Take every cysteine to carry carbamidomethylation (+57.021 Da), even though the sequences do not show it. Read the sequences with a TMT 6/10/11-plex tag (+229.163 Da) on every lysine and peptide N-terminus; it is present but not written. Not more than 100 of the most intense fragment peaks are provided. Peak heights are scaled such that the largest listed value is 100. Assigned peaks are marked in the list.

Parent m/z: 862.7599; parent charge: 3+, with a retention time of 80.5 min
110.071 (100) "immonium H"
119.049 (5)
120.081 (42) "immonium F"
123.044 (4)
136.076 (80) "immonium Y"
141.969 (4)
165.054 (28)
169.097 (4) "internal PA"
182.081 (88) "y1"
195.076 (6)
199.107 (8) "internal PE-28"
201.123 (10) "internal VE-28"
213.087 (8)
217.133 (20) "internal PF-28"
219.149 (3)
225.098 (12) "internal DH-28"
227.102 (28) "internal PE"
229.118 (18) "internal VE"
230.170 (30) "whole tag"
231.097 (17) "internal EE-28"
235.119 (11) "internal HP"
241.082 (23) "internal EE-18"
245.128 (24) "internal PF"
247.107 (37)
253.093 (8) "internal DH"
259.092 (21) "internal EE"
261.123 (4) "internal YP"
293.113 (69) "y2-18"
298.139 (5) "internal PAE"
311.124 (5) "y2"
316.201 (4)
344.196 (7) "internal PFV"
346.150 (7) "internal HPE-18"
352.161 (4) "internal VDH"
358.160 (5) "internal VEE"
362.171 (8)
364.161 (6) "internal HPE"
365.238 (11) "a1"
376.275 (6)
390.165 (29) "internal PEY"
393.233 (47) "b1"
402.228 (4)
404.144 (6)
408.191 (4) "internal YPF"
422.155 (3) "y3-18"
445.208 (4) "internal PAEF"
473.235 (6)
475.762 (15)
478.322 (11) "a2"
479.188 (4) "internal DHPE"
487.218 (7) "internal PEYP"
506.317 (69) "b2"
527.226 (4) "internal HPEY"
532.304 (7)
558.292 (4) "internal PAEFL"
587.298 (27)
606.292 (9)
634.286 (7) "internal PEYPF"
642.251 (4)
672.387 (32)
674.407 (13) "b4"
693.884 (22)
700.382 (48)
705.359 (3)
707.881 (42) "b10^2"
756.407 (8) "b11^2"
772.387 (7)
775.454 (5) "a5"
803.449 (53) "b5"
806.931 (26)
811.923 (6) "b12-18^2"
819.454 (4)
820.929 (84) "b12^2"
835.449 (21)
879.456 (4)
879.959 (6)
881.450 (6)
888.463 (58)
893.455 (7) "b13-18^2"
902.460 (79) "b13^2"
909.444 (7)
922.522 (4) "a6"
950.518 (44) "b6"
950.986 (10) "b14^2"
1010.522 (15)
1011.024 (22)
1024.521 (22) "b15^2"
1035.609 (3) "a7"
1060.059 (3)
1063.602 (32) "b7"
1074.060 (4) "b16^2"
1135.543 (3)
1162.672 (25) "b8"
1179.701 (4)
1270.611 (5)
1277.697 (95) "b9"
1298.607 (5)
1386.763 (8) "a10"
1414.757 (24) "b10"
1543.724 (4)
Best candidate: YLPAEFLVDHPEYPFVEEY
Certainty: 99%
Elemental formula: C123[13C]4H173N22[15N]O35 | Error: +0.4 ppm | Explained intensity: 74% | Bonds covered: 17 of 18 | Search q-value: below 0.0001 | Taxon: Mus musculus | Residues the ladder does not order: P3-A4

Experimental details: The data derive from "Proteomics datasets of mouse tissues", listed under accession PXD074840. The material is from Mus musculus. Recorded for this sample: strain: C57BL/6N; sex: male and female mixed in TMT set. The proteins were cleaved with trypsin. Fragmentation: HCD; instrument: Orbitrap Exploris 240.